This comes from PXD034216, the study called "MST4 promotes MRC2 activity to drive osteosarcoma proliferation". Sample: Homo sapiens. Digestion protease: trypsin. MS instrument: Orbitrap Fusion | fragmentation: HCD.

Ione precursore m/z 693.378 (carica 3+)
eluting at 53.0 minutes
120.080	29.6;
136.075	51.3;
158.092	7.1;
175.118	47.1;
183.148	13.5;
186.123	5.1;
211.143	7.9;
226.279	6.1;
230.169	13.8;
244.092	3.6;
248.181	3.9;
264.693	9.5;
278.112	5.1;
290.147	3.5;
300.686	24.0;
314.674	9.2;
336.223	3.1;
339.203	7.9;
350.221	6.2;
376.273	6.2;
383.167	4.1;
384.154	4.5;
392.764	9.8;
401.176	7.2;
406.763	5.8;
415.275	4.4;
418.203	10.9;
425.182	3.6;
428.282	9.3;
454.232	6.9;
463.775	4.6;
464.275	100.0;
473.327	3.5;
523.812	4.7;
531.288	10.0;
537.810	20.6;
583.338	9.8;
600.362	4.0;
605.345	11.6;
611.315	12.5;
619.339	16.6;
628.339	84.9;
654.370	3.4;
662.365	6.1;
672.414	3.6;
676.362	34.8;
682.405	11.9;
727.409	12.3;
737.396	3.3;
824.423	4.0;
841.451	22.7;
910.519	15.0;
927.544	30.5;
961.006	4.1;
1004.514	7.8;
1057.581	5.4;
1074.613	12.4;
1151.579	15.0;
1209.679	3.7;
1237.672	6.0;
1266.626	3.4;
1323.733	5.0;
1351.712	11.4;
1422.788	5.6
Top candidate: (tmt)-VRDVLDFYNVPIQDR
Chance of being right: 99%
Elemental formula: C91[13C]4H149N24[15N]O27
Monoisotopic mass: 2077.1159 Da
Share of listed intensity explained: 85%
Bond coverage: 12 of 14
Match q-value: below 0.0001
Source protein: Large ribosomal subunit protein mL50 (MRPL50, Q8N5N7)
Location: 123-137
Measured neutral mass: 2077.112 Da
Interpreted peaks: 175.118 y1 +R | 290.147 y2 +D | 418.203 y3 +Q | 531.288 y4 +I | 628.339 y5 +P | 314.674 y5^2 | 727.409 y6 +V | 841.451 y7 +N | 1004.514 y8 +Y | 1151.579 y9 +F | 600.362 b3 +(tmt)-VRD | 300.686 b3^2 | 350.221 b4^2 +V | 406.763 b5^2 +L | 927.544 b6 +D | 464.275 b6^2 | 1074.613 b7 +F | 537.810 b7^2 | 1237.672 b8 +Y | 619.339 b8^2 | 1351.712 b9 +N | 676.362 b9^2 | 158.092 y1-NH3 | 401.176 y3-NH3 | 611.315 y5-NH3 | 824.423 y7-NH3 | 583.338 b3-NH3 | 682.405 b4-NH3 | 910.519 b6-NH3 | 1057.581 b7-NH3 | 1209.679 a8 | 183.148 internal-PI-CO | 211.143 internal-PI | 244.092 internal-QD | 278.112 internal-YN | 339.203 internal-PIQ | 425.182 internal-FYN | 454.232 internal-PIQD | 120.080 immonium F | 136.075 immonium Y | 230.169 cleaved tag